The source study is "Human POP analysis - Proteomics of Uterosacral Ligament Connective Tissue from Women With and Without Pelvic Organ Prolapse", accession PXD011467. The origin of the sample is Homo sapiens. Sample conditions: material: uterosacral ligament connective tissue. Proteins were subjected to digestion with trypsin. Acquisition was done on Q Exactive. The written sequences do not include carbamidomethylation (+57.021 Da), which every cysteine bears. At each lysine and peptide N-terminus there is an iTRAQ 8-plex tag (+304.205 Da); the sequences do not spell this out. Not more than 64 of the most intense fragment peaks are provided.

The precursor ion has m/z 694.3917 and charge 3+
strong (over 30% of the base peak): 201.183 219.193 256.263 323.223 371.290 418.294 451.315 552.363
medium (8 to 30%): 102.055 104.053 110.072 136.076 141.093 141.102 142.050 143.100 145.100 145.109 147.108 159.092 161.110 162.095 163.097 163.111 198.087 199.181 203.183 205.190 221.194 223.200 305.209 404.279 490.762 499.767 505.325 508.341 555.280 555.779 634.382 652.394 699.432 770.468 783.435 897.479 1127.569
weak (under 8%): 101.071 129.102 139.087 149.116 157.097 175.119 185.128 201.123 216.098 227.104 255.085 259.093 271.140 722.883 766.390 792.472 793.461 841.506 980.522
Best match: LSFMNTELAAFTK (near certain)
Modified residues: only the fixed ones; Formula: C81[13C]14H153N21[15N]2O26S; Explained intensity: 26%; Bonds covered: 11 of 12; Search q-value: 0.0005; Organism: Homo sapiens; Neutral mass: 2080.153 Da; Residues whose order the peaks leave open: T6-E7
Assigned peaks:
ion	m/z
y1	451.315
y2	552.363
y3	699.432
y4	770.468
y5	841.506
b1	418.294
b2	505.325
b3	652.394
b4	783.435
b5	897.479
b7	1127.569
b3-18	634.382
b6-18	980.522
immonium E	102.055
immonium M	104.053
cleaved tag	305.209